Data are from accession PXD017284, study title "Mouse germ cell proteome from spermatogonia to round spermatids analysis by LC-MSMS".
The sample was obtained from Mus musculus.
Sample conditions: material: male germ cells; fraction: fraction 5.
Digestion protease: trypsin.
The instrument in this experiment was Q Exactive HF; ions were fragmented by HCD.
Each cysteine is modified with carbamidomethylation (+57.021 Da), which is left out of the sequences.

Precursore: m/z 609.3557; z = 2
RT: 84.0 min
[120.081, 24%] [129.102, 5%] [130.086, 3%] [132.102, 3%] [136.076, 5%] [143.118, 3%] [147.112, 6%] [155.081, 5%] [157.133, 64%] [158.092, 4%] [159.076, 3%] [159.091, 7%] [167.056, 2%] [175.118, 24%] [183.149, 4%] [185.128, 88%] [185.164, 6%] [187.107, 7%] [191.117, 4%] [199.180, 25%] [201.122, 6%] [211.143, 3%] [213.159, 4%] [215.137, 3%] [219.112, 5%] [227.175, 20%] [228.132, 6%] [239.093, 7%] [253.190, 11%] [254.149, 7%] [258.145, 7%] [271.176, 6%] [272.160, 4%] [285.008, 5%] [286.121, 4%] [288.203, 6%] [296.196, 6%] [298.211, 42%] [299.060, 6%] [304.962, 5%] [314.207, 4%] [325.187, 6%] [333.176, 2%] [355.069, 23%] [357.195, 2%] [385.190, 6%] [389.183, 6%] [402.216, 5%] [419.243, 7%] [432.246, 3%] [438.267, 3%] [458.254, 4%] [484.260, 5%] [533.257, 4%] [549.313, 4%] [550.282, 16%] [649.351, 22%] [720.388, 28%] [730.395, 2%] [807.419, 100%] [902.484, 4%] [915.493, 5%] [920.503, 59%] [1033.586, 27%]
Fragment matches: 175.118 -> y1, 288.203 -> y2, 419.243 -> y3, 550.282 -> y4, 649.351 -> y5, 720.388 -> y6, 807.419 -> y7, 920.503 -> y8, 1033.586 -> y9, 185.128 -> b2, 298.211 -> b3, 158.092 -> y1-17, 271.176 -> y2-17, 402.216 -> y3-17, 533.257 -> y4-17, 902.484 -> y8-18, 157.133 -> a2, 159.076 -> int SA, 199.180 -> int LL-28, 201.122 -> int LS, 227.175 -> int LL, 254.149 -> int LSA-18, 258.145 -> int SAV, 272.160 -> int LSA, 296.196 -> int LLS-18, 314.207 -> int LLS, 389.183 -> int SAVM
Sequence: ALLLSAVMMLR
Posterior probability: 0.99
Modified residues: none; Share of listed intensity explained: 74%; Bonds covered: 9 of 10; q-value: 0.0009; From protein: Isocitrate dehydrogenase [NAD] subunit alpha, mitochondrial (Idh3a, Q9D6R2); Location: 306-316; Measured neutral mass: 1216.697 Da